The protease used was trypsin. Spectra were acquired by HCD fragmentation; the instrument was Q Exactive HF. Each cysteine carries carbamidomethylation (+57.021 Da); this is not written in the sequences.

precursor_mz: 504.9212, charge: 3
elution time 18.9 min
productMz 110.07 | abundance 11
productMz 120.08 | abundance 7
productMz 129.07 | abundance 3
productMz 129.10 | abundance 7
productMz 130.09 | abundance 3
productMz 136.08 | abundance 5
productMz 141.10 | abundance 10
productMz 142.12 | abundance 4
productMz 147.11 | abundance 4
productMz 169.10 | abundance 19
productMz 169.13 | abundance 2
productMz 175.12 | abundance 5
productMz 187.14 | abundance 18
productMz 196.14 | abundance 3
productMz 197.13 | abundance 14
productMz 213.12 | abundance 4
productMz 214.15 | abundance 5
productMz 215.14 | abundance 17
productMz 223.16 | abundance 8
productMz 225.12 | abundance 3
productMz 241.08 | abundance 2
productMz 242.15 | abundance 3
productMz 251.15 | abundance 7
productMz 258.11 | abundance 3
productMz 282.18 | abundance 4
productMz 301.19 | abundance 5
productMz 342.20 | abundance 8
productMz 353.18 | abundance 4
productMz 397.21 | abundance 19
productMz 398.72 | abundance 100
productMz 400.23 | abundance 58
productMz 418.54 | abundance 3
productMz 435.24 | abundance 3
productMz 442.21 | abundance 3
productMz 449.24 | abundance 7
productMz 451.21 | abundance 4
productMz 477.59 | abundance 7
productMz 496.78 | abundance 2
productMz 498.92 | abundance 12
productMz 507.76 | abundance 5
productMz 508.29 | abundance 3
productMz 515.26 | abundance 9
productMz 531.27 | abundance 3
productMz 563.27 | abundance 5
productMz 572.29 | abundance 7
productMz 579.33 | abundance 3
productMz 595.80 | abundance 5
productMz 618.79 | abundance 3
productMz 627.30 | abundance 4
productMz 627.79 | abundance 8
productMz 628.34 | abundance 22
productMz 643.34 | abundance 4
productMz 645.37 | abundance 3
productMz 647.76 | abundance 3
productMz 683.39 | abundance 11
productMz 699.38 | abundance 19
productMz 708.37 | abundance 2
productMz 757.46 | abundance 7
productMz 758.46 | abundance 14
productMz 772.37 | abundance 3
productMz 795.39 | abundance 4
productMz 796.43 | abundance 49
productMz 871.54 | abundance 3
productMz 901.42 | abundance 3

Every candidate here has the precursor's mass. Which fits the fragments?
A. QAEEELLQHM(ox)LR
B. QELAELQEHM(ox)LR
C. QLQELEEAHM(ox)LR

C = QLQELEEAHM(ox)LR. For the b and y ions, the match counts are 3 for A, 4 for B and 9 for C.

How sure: very strong
Annotation: 498.92 -> prec-H2O(3+), 110.07 -> imm H, 627.79 -> y10-NH3(2+), 572.29 -> y4, 214.15 -> a2, 175.12 -> y1, 563.27 -> y9-H2O(2+), 507.76 -> y8(2+), 643.34 -> y5, 627.30 -> y10-H2O(2+), 353.18 -> b3-NH3, 451.21 -> y7(2+), 901.42 -> y7, 772.37 -> y6, 225.12 -> b2-NH3, 242.15 -> b2, 442.21 -> y7-H2O(2+), 435.24 -> y3, 579.33 -> y5-CH4SO, 708.37 -> y6-CH4SO